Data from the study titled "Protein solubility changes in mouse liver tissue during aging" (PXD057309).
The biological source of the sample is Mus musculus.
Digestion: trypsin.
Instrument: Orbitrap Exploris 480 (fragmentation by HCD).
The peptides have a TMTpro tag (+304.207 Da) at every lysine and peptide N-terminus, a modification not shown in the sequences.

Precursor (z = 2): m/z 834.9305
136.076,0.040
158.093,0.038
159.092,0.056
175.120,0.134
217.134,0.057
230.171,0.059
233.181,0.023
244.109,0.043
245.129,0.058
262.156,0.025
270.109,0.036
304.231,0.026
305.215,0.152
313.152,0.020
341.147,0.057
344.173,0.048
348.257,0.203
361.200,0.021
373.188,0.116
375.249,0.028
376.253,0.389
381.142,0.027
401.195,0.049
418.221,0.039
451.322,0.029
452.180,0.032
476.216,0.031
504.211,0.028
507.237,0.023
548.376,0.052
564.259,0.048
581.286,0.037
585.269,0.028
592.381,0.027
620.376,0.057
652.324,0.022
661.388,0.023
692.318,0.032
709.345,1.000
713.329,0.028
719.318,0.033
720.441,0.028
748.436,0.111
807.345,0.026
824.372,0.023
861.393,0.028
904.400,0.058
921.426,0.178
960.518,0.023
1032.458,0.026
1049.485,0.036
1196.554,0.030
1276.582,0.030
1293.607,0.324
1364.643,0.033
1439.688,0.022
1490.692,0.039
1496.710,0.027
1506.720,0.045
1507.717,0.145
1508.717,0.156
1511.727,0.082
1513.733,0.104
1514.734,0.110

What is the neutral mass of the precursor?
The neutral mass is 1667.846 Da, from (m/z − 1.00728) × 2.

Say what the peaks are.
175.120 is y1 +R | 361.200 is y2 +W | 418.221 is y3 +G | 581.286 is y4 +Y | 652.324 is y5 +A | 709.345 is y6 +G | 824.372 is y7 +D | 921.426 is y8 +P | 1049.485 is y9 +Q | 1196.554 is y10 +F | 1293.607 is y11 +P | 376.253 is b1 +A | 620.376 is b3 +PF | 748.436 is b4 +Q | 960.518 is b6 +PD | 158.093 is y1-NH3 | 344.173 is y2-NH3 | 401.195 is y3-NH3 | 564.259 is y4-NH3 | 692.318 is y6-NH3 | 807.345 is y7-NH3 | 904.400 is y8-NH3 | 1032.458 is y9-NH3 | 1276.582 is y11-NH3 | 348.257 is a1 | 592.381 is a3 | 720.441 is a4 | 217.134 is int. PF-CO | 244.109 is int. GW | 245.129 is int. PF | 270.109 is int. PDG | 341.147 is int. QPD | 373.188 is int. PFQ | 504.211 is int. PDGAY | 585.269 is int. PFQPD | 136.076 is immonium Y | 159.092 is immonium W | 305.215 is tag ion

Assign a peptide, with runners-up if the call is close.
APFQPDGAYGWR
Confidence: 0.99
Not ruled out: none close

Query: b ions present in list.
b1, b3, b4 and b6.

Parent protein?
Tripartite motif-containing protein 14 (Trim14, Q8BVW3), residues 10 to 21.

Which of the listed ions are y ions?
y1, y2, y3, y4, y5, y6, y7, y8, y9, y10 and y11.